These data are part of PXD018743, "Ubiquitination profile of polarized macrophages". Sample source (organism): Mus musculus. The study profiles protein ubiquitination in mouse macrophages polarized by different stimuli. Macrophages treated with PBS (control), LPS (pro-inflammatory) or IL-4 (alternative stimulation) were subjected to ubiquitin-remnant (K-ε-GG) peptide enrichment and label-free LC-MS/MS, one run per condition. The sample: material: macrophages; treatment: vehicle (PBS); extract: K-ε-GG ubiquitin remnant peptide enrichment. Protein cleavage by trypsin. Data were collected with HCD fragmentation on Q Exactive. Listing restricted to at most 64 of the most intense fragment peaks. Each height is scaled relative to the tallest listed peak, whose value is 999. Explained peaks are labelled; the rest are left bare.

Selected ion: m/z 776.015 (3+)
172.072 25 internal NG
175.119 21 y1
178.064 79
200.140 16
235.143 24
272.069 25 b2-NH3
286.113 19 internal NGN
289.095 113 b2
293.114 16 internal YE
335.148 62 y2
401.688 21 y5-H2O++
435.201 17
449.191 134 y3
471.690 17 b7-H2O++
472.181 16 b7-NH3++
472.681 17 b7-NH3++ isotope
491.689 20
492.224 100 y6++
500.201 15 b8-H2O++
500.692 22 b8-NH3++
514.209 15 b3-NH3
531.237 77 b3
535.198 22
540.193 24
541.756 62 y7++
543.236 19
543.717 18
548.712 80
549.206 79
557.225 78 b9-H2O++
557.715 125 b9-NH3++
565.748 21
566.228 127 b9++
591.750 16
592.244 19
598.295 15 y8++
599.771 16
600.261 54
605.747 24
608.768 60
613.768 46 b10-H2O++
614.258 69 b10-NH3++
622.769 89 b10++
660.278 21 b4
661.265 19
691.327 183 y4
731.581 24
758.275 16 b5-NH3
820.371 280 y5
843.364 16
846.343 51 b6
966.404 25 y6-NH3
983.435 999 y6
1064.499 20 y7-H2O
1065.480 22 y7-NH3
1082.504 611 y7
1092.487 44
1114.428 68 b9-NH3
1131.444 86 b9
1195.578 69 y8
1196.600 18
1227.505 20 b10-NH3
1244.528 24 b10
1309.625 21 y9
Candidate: C[Carbamidomethyl]QK[GG]EDANGNIVYEK[GG]NC[Carbamidomethyl]R
Est. probability: 0.90
Other possibilities: none in contention
Mods: carbamidomethylation on C1, a diglycine remnant of ubiquitin on K3, a diglycine remnant of ubiquitin on K14 and carbamidomethylation on C16
Chemical formula: C92H148N32O35S2
Intensity explained: 84%
Cleavages seen: 13 of 16
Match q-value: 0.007